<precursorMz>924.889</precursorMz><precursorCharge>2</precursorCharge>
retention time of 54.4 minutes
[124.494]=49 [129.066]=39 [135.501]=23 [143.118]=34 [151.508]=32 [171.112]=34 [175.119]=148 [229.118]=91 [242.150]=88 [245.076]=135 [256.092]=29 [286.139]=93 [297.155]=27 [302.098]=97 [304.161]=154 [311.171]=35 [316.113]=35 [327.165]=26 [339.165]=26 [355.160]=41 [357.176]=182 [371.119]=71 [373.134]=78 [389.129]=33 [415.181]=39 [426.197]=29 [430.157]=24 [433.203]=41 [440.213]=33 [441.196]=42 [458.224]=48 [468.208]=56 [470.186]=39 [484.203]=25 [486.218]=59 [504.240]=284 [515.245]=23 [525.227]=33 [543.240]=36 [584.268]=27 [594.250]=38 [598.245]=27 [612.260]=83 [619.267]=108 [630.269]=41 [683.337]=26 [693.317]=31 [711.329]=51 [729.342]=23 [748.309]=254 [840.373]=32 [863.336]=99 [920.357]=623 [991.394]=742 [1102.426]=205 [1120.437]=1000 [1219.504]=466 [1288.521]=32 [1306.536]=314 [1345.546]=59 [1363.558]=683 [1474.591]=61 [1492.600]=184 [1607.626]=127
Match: AGLDEGSVEAGDEDAEER [99%]
Molecular formula: C72H113N21O36 | Calculated monoisotopic mass: 1847.7657 Da | Explained intensity: 91% | Bond coverage: 16 of 17 | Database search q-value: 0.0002 | Precursor neutral mass: 1847.763 Da | Termini: one end was not made by the enzyme | Residues the ladder does not order: A1-G2
Assigned peaks:
[124.494]=49 [?] [129.066]=39 [b2] [135.501]=23 [?] [143.118]=34 [internal GL-CO] [151.508]=32 [?] [171.112]=34 [internal GL] [175.119]=148 [y1] [229.118]=91 [internal LD] [242.150]=88 [b3] [245.076]=135 [internal DE] [256.092]=29 [?] [286.139]=93 [internal GLD] [297.155]=27 [?] [302.098]=97 [internal DEG] [304.161]=154 [y2] [311.171]=35 [?] [316.113]=35 [internal EDA] [327.165]=26 [?] [339.165]=26 [b4-H2O] [355.160]=41 [?] [357.176]=182 [b4] [371.119]=71 [?] [373.134]=78 [internal EAGD] [389.129]=33 [internal DEGS] [415.181]=39 [internal GLDE] [426.197]=29 [?] [430.157]=24 [?] [433.203]=41 [y3] [440.213]=33 [?] [441.196]=42 [?] [458.224]=48 [a5] [468.208]=56 [b5-H2O] [470.186]=39 [?] [484.203]=25 [?] [486.218]=59 [b5] [504.240]=284 [y4] [515.245]=23 [a6] [525.227]=33 [b6-H2O] [543.240]=36 [b6] [584.268]=27 [?] [594.250]=38 [?] [598.245]=27 [?] [612.260]=83 [b7-H2O] [619.267]=108 [y5] [630.269]=41 [b7] [683.337]=26 [?] [693.317]=31 [?] [711.329]=51 [b8-H2O] [729.342]=23 [b8] [748.309]=254 [y6] [840.373]=32 [b9-H2O] [863.336]=99 [y7] [920.357]=623 [y8] [991.394]=742 [y9] [1102.426]=205 [y10-H2O] [1120.437]=1000 [y10] [1219.504]=466 [y11] [1288.521]=32 [y12-H2O] [1306.536]=314 [y12] [1345.546]=59 [b14] [1363.558]=683 [y13] [1474.591]=61 [y14-H2O] [1492.600]=184 [y14] [1607.626]=127 [y15]

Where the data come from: The sample is from Marchantia polymorpha. Digested with trypsin. Acquisition: HCD on Orbitrap Exploris 480.